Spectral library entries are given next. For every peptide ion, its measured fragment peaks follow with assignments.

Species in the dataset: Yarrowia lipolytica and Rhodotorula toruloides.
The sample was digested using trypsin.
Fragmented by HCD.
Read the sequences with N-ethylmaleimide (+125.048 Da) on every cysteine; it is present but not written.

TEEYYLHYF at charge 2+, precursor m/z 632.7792
m=110.071 i=122 (imm(H))
m=120.080 i=73 (imm(F))
m=136.076 i=250 (imm(Y))
m=140.070 i=134
m=166.087 i=47 (y1)
m=168.065 i=85
m=178.316 i=85
m=185.092 i=102
m=203.103 i=999 (a2)
m=213.087 i=72 (b2-18)
m=231.098 i=867 (b2)
m=247.108 i=47
m=251.150 i=102 (int(LH))
m=301.130 i=98 (int(HY))
m=329.150 i=121 (y2)
m=360.141 i=260 (b3)
m=371.682 i=50 (y5(2+))
m=414.214 i=182 (int(YLH))
m=456.177 i=46 (int(EYY))
m=466.209 i=418 (y3)
m=526.228 i=50
m=549.283 i=48
m=577.278 i=144 (int(YYLH))
m=579.293 i=185 (y4)
m=623.775 i=58 (parent-18(2+))
m=678.327 i=97
m=688.309 i=73
m=706.320 i=204
m=740.341 i=97
m=742.357 i=327 (y5)
m=841.391 i=50
m=869.381 i=215
m=905.418 i=402 (y6)
m=936.410 i=47 (b7)
m=1016.449 i=180 (y7-18)
m=1034.461 i=849 (y7)
m=1051.449 i=104
m=1145.492 i=48 (y8-18)
m=1150.512 i=63
m=1163.506 i=74 (y8)
Certainty: confident, 99%

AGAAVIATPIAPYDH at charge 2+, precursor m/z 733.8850
m=129.101 i=146
m=147.111 i=132
m=156.076 i=148 (y1)
m=178.314 i=269
m=183.147 i=118
m=199.179 i=106
m=200.102 i=176 (b3)
m=211.142 i=151
m=212.101 i=193
m=271.105 i=125 (y2)
m=271.138 i=477 (b4)
m=299.169 i=160 (int(GAAV))
m=307.175 i=131
m=308.160 i=298
m=325.185 i=893
m=342.173 i=107
m=342.212 i=351 (a5)
m=370.205 i=355 (b5)
m=396.224 i=109
m=409.191 i=518
m=439.197 i=167
m=455.297 i=107 (a6)
m=456.222 i=597
m=483.291 i=120 (b6)
m=522.276 i=150
m=531.216 i=999 (y4)
m=570.240 i=226
m=587.265 i=192
m=602.253 i=265 (y5)
m=619.327 i=228
m=657.326 i=118
m=715.358 i=276
m=716.342 i=411
m=812.389 i=488 (y7)
m=866.408 i=125
m=913.444 i=237 (y8)
m=984.472 i=342 (y9)
m=1097.550 i=482 (y10)
m=1178.568 i=113
m=1239.595 i=124
Certainty: confident, 99%

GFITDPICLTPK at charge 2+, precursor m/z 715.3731
m=120.080 i=153 (imm(F))
m=147.111 i=44 (y1)
m=177.101 i=288 (a2)
m=178.326 i=89
m=183.148 i=38
m=187.144 i=73 (int(IT-28))
m=205.096 i=230 (b2)
m=215.138 i=106 (int(IT))
m=244.164 i=127 (y2)
m=273.160 i=79
m=290.114 i=40
m=312.154 i=69 (int(ITD-18))
m=318.180 i=162 (b3)
m=330.165 i=57 (int(ITD))
m=345.211 i=105 (y3)
m=401.219 i=44 (b4-18)
m=419.228 i=97 (b4)
m=448.748 i=91 (y7(2+))
m=506.259 i=57 (y8(2+))
m=516.247 i=54 (b5-18)
m=534.254 i=38 (b5)
m=614.859 i=113
m=653.332 i=82 (int(PICLT))
m=686.352 i=88 (y5)
m=718.420 i=51
m=719.424 i=52
m=750.355 i=45
m=768.361 i=81
m=795.430 i=41
m=796.423 i=55
m=869.425 i=58
m=878.482 i=53 (y7-18)
m=895.498 i=61
m=896.489 i=999 (y7)
m=1011.517 i=515 (y8)
m=1026.538 i=60
m=1043.518 i=40
m=1094.536 i=46
m=1112.564 i=961 (y9)
m=1225.647 i=171 (y10)
Certainty: confident, 99%

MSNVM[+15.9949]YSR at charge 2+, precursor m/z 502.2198
m=110.071 i=193
m=113.604 i=133
m=119.047 i=124
m=128.992 i=139
m=148.199 i=167
m=148.217 i=999
m=148.238 i=260
m=162.862 i=134
m=163.574 i=145
m=175.120 i=158 (y1)
m=178.318 i=404
m=191.084 i=151 (a2)
m=193.085 i=156
m=284.102 i=249
m=301.129 i=501
m=336.462 i=167
m=493.476 i=205
m=572.247 i=303 (y4)
m=601.895 i=175
m=671.323 i=233 (y5)
m=702.348 i=952
m=721.368 i=234
m=785.349 i=281 (y6)
m=808.396 i=198 (y7-64)
m=872.392 i=439 (y7)
m=873.657 i=176
Certainty: confident, 99%

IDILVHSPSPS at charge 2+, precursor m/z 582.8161
m=110.070 i=114 (imm(H))
m=136.075 i=170
m=175.118 i=108
m=178.315 i=255
m=201.122 i=177 (a2)
m=203.101 i=999 (y2)
m=229.117 i=299 (b2)
m=272.170 i=100
m=297.156 i=103
m=342.200 i=181 (b3)
m=368.191 i=98
m=373.149 i=179
m=396.186 i=160
m=444.185 i=113
m=474.221 i=123 (y5)
m=487.337 i=111
m=518.786 i=271
m=558.370 i=162
m=561.222 i=116
m=564.277 i=272
m=574.301 i=175 (parent-17(2+))
m=587.386 i=86
m=596.302 i=203
m=611.278 i=181 (y6)
m=658.419 i=100
m=691.410 i=109 (b6)
m=709.382 i=117
m=710.349 i=169 (y7)
m=721.435 i=100
m=729.455 i=143
m=767.434 i=87
m=778.442 i=195 (b7)
m=823.428 i=283 (y8)
m=838.472 i=132
m=915.471 i=100
m=936.506 i=213 (y9)
m=944.514 i=146 (b9-18)
m=962.525 i=411 (b9)
m=1036.575 i=169
m=1051.540 i=254 (y10)
Certainty: confident, 99%